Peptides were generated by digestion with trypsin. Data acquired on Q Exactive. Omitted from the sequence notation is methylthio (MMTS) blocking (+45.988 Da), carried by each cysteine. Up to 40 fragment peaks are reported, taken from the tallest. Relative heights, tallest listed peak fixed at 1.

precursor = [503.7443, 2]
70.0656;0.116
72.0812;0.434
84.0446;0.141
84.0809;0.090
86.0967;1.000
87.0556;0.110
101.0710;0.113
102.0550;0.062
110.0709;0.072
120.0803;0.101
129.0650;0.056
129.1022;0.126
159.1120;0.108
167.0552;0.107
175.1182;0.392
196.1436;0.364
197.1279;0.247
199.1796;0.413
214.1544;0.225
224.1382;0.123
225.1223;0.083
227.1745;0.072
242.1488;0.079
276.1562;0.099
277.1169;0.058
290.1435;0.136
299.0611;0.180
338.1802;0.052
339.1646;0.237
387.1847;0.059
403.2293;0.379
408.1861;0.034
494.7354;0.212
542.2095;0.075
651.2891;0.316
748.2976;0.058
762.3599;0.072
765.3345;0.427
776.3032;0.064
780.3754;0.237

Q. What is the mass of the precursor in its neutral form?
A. The calculation (m/z − 1.00728) × 2 returns 1005.474 Da.

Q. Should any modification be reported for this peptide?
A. No, there is none to report.

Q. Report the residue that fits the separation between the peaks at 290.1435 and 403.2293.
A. The gap comes to 113.0858. The residue that fits is leucine or isoleucine (L/I), residue mass 113.0841.

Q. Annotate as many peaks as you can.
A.
y1 +R 175.1182
y2 +D 290.1435
y3 +I 403.2293
y5 +CV 651.2891
y6 +N 765.3345
b2 +QL 242.1488
b2-H2O 224.1382
b2-NH3 225.1223
b3-H2O 338.1802
b3-NH3 339.1646
a1 101.0710
a2 214.1544
prec-H2O²⁺ 494.7354
immonium V 72.0812
immonium Q-NH3 84.0446
immonium L/I 86.0967
immonium N 87.0556

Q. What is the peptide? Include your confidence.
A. QLNCVIDR
Estimated confidence: 99%

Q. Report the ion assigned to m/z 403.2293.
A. It is y3 at m/z 403.2293: the last 3 residues (IDR), charge 1+.

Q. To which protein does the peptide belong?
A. 26S proteasome regulatory subunit RPN7 (RPN7, Q06103), residues 376 to 383.